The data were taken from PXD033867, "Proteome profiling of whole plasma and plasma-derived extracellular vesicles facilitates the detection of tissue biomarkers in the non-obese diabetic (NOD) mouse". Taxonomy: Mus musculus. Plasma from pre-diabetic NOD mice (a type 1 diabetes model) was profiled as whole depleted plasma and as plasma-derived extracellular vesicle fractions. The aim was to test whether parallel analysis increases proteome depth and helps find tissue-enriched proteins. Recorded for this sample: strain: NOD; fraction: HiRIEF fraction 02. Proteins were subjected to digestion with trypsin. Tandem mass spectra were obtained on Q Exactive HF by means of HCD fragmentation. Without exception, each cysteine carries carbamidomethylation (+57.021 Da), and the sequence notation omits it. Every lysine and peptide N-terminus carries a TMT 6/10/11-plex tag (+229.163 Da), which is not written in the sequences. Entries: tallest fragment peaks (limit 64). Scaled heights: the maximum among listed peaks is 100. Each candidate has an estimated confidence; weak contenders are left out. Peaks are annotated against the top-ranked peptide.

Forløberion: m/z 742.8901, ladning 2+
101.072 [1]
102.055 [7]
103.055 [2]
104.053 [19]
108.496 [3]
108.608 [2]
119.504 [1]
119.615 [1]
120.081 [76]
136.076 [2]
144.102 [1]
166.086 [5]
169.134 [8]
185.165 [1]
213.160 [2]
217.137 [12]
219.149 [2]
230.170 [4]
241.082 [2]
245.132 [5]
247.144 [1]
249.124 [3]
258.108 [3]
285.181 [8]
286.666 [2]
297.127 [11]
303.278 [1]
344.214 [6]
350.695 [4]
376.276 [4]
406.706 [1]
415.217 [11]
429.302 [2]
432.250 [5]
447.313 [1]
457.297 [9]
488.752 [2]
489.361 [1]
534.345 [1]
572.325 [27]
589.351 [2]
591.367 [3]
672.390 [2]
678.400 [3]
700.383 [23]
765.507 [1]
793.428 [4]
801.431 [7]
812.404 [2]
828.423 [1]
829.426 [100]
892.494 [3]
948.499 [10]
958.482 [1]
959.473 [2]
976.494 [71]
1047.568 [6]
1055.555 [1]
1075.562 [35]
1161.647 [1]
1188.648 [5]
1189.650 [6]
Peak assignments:
| m/z | ion |
|---|---|
| 166.086 | y(1) +F |
| 297.127 | y(2) +M |
| 344.214 | b(1) +N |
| 457.297 | b(2) +I |
| 572.325 | b(3) +D |
| 700.383 | b(4) +Q |
| 829.426 | b(5) +E |
| 976.494 | b(6) +F |
| 1075.562 | b(7) +V |
| 1188.648 | b(8) +L |
| 812.404 | b(5)-NH3 |
| 958.482 | b(6)-H2O |
| 959.473 | b(6)-NH3 |
| 429.302 | a(2) |
| 672.390 | a(4) |
| 801.431 | a(5) |
| 948.499 | a(6) |
| 1047.568 | a(7) |
| 185.165 | int(VL-CO) |
| 213.160 | int(VL) |
| 217.137 | int(LM-CO) |
| 219.149 | int(FV-CO) |
| 245.132 | int(LM) |
| 247.144 | int(FV) |
| 258.108 | int(QE) |
| 101.072 | imm Q |
| 102.055 | imm E |
| 104.053 | imm M |
| 120.081 | imm F |
| 230.170 | intact tag |
| 1189.650 | b(8) iso1 |
Peptide: NIDQEFVLMF - near certain
Molecular formula: C66[13C]4H106N13[15N]O19S
Calculated mass: 1483.7584 Da
Explained intensity: 84%
Bonds covered: 9 of 9
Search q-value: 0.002
Precursor neutral mass: 1483.766 Da
Order not shown by the fragments: none